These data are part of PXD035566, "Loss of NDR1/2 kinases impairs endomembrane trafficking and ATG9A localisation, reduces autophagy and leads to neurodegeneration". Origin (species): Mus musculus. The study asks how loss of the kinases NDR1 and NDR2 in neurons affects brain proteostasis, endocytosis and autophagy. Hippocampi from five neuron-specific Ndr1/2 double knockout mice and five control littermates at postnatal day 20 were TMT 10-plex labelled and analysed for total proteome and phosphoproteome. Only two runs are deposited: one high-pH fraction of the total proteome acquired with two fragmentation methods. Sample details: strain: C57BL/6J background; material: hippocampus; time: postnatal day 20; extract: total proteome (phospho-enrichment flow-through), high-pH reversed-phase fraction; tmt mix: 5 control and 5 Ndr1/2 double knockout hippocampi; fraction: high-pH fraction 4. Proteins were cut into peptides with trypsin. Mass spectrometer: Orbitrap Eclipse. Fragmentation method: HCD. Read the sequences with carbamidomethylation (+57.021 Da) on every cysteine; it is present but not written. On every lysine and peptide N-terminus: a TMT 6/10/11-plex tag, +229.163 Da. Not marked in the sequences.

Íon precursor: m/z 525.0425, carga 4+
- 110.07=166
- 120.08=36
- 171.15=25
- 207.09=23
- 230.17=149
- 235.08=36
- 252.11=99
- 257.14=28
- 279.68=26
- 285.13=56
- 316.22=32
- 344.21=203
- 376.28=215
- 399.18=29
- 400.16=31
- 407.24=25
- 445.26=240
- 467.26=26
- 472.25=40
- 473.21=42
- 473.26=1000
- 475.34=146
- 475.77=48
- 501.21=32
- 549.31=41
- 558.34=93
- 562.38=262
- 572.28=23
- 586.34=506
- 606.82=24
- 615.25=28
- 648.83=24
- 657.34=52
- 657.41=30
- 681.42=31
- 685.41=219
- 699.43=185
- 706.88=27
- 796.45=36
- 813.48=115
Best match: NEIVVTDFHNHSVK [near certain, 99%]
Molecular formula: C88[13C]8H151N23[15N]2O27
Monoisotopic mass: 2096.1420 Da
Mass error: -0.5 ppm
Precursor neutral mass: 2096.141 Da
Residues the ladder does not order: none
Ion assignments:
  473.26 b2
  586.34 b3
  562.38 y3
  445.26 a2
  685.41 b4
  376.28 y1
  344.21 b1
  699.43 y4
  110.07 immonium H
  230.17 whole tag
  475.34 y2
  813.48 y5
  252.11 int(HN)
  558.34 a3
  285.13 int(FH)
  657.34 y9^2+
  475.77 y6^2+
  549.31 y7^2+
  796.45 y5-NH3
  120.08 immonium F
  501.21 int(TDFH)
  316.22 a1
  400.16 int(DFH)
  681.42 y4-H2O
  657.41 a4
  399.18 int(FHN)
  257.14 int(FH-CO)
  706.88 y10^2+
  467.26 y6-NH3^2+
  407.24 y5^2+
  606.82 y8^2+
  648.83 y9-NH3^2+